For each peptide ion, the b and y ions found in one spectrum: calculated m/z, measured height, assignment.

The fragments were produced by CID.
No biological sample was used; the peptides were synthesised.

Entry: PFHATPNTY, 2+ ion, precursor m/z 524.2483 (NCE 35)
[182.081 1600] (y1)
[245.128 200] (b2)
[283.129 1899] (y2)
[382.187 800] (b3)
[383.188 1000] (b7^2)
[397.172 200] (y3)
[402.188 800] (y7^2)
[433.711 10000] (b8^2)
[453.224 1899] (b4)
[494.225 9502] (y4)
[554.272 8599] (b5)
[595.272 1801] (y5)
[651.325 300] (b6)
[666.309 300] (y6)
[765.368 2700] (b7)
[866.416 2500] (b8)

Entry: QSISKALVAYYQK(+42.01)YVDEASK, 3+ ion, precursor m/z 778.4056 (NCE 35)
[234.145 200] (y2)
[305.182 600] (y3)
[329.182 100] (b3)
[414.253 100] (b8^2)
[416.214 500] (b4)
[434.225 900] (y4)
[449.771 200] (b9^2)
[491.248 700] (y8^2)
[531.303 1200] (b10^2)
[544.309 300] (b5)
[549.251 3501] (y5)
[555.277 1200] (y9^2)
[612.835 900] (b11^2)
[615.346 400] (b6)
[636.809 2400] (y10^2)
[648.320 2500] (y6)
[676.864 600] (b12^2)
[718.341 1801] (y11^2)
[728.430 800] (b7)
[753.859 2500] (y12^2)
[761.917 4199] (b13^2)
[803.393 600] (y13^2)
[811.383 10000] (y7)
[827.499 1000] (b8)
[843.448 1200] (b14^2)
[859.935 100] (y14^2)
[892.983 1000] (b15^2)
[895.454 200] (y15^2)
[898.536 1000] (b9)
[950.496 1801] (b16^2)
[959.501 600] (y16^2)
[981.489 3101] (y8)
[1003.017 600] (y17^2)
[1015.017 1300] (b17^2)
[1050.536 2100] (b18^2)
[1059.560 600] (y18^2)
[1061.599 1300] (b10)
[1094.052 1400] (b19^2)
[1103.076 200] (y19^2)
[1109.547 1801] (y9)
[1224.662 500] (b11)
[1272.611 1400] (y10)
[1352.721 300] (b12)
[1435.674 400] (y11)
[1506.711 400] (y12)

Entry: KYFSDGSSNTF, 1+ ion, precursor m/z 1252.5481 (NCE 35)
[439.234 500] (b3)
[526.266 700] (b4)
[612.262 300] (y6)
[641.293 10000] (b5)
[698.314 900] (b6)
[727.289 300] (y7)
[785.346 2400] (b7)
[814.321 1200] (y8)
[872.378 2300] (b8)
[961.390 1500] (y9)
[986.421 4299] (b9)
[1087.469 6001] (b10)
[1124.453 1801] (y10)